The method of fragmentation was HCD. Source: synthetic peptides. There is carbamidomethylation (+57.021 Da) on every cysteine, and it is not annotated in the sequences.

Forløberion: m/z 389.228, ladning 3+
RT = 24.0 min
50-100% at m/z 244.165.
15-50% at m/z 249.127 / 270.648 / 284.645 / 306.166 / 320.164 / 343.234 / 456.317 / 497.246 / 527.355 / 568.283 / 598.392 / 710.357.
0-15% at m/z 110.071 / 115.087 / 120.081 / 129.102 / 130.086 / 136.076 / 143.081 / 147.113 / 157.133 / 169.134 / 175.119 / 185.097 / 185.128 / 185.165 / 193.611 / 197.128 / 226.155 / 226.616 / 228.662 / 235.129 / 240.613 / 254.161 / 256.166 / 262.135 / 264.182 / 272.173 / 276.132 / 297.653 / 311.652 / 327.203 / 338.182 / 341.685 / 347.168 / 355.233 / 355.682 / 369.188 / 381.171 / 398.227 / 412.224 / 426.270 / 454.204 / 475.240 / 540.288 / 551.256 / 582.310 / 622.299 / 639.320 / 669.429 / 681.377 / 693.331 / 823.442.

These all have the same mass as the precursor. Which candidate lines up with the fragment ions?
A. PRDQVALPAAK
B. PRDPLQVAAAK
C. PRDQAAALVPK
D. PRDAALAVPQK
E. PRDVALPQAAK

PRDQAAALVPK, listed as C.

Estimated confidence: 99%
Explained peaks:
115.087	internal-AA-CO
129.102	y1-H2O
130.086	y1-NH3
143.081	internal-AA
147.113	y1
157.133	internal-AL-CO
169.134	internal-VP-CO
185.097	b3^2
185.128	internal-AL
197.128	internal-VP
226.155	y2-H2O
228.662	y4^2
240.613	b4-NH3^2
244.165	y2
249.127	b4^2
254.161	b2
256.166	internal-AAL
264.182	y5^2
276.132	b5-NH3^2
284.645	b5^2
311.652	b6-NH3^2
320.164	b6^2
327.203	internal-AAAL
343.234	y3
347.168	b7-NH3^2
355.233	internal-AALV
355.682	b7^2
369.188	b3
412.224	b8^2
456.317	y4
497.246	b4
527.355	y5
540.288	a5
551.256	b5-NH3
568.283	b5
598.392	y6
622.299	b6-NH3
639.320	b6
669.429	y7
693.331	b7-NH3
710.357	b7
823.442	b8